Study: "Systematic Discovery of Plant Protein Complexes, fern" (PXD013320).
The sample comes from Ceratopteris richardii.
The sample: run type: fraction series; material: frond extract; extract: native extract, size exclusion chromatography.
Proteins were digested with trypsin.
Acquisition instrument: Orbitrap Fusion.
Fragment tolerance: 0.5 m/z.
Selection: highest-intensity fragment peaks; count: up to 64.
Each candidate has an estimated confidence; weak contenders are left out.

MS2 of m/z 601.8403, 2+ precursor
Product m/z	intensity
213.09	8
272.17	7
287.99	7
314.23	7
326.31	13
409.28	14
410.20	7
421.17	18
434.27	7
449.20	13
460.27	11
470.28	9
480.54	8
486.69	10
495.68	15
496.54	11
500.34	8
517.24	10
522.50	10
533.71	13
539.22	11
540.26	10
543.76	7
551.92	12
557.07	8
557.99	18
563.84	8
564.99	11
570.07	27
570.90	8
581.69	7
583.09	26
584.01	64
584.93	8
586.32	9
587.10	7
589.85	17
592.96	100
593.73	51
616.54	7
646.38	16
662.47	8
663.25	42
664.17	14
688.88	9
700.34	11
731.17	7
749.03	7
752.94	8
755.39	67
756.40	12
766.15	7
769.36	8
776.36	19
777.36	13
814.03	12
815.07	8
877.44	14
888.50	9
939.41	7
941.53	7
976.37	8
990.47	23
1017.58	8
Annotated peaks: 434.27 = y4; 663.25 = y6 +DN; 776.36 = y7 +I; 877.44 = y8 +T; 990.47 = y9 +L; 495.68 = y9^2; 213.09 = b2 +VI; 326.31 = b3 +L; 769.36 = b7; 941.53 = b9 +TA; 409.28 = b4-H2O; 592.96 = precursor-H2O^2; 664.17 = y6 13C
Possible sequences:
- VILTIDNTASR	0.99
Molecular formula: C51H91N15O18 | Mass error: -0.5 ppm | Share of listed intensity explained: 30% | Source protein: Uncharacterized protein (KP509_37G040600, A0A8T2Q7U5) | Residues: 557-567 | Taxon: Ceratopteris richardii | Order not fixed by the main ion series: V1-I2, D6-N7, T8-A9, S10-R11